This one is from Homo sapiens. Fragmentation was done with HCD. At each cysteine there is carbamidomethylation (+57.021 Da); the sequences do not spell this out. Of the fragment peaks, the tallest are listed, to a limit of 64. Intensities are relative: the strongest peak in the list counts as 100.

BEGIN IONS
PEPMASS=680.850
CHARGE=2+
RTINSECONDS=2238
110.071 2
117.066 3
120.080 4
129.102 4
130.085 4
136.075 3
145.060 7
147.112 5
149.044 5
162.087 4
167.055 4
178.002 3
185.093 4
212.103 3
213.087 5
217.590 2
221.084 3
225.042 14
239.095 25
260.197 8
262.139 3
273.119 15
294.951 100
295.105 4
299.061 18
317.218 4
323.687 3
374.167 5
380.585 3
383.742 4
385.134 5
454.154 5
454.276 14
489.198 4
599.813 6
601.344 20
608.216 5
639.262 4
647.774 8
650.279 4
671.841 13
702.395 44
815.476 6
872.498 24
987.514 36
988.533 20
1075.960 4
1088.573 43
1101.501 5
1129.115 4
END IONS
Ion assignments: y1 147.112 | y2 260.197 | y4 454.276 | y5 601.344 | y6 702.395 | y7 815.476 | y8 872.498 | y9 987.514 | y10 1088.573 | b2 145.060 | b3 273.119 | b4 374.167 | b5 489.198 | b11 1101.501 | y1-H2O 129.102 | y1-NH3 130.085 | y11-H2O²⁺ 599.813 | a2 117.066 | precursor-H2O²⁺ 671.841 | H immonium 110.071 | F immonium 120.080
Assignment: SGQTDGLTFGHLK
Estimated confidence: 0.99
PTMs: none
Formula: C59H93N17O20
Monoisotopic mass: 1359.6783 Da
Matched intensity: 50%
Observed mass: 1359.685 Da
Residues the ladder does not order: S1-G2, G10-H11